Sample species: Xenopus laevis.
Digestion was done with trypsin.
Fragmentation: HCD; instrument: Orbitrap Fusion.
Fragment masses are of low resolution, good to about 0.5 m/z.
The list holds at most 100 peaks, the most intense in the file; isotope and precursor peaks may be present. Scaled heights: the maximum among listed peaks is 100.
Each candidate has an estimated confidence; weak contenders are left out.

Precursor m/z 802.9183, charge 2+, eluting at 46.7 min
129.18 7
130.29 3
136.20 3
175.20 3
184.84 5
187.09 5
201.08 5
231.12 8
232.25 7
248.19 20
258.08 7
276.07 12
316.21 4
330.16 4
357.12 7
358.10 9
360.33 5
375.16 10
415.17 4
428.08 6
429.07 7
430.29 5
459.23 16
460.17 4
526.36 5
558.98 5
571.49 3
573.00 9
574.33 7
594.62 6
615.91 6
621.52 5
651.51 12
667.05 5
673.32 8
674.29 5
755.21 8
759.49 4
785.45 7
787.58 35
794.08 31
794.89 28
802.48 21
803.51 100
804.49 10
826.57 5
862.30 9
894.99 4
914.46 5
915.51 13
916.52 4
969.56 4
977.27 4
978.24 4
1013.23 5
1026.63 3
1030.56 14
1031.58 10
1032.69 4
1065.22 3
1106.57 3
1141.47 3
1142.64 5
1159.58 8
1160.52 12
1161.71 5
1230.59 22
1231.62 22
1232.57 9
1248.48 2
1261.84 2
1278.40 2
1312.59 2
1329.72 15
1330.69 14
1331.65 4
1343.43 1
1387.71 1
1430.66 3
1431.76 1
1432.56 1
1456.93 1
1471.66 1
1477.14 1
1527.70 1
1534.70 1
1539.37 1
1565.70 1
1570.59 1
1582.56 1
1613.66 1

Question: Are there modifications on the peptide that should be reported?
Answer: No modification to report.

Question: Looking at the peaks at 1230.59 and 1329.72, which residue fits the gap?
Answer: The gap equals 99.13 and corresponds to valine (V), which has a residue mass of 99.07.

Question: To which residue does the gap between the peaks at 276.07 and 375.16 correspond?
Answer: A gap of 99.09 fits valine (V), residue mass 99.07.

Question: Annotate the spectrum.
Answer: 175.20 y1, 248.19 a2, 258.08 b2-H2O, 276.07 b2, 357.12 b3-H2O, 358.10 b3-NH3, 360.33 y3, 375.16 b3, 459.23 y4, 460.17 y4 iso1, 574.33 y5, 615.91 y11 2+, 673.32 b6-NH3 or y6, 794.08 prec-H2O 2+, 914.46 b8-H2O, 915.51 y8, 916.52 y8 iso1, 1030.56 y9, 1159.58 y10, 1230.59 y11, 1312.59 y12-NH3, 1329.72 y12, 1330.69 y12 iso1, 1430.66 b13, 1431.76 b13 iso1

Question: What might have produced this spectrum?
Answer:
  QFVAEDLEVDVKGR | high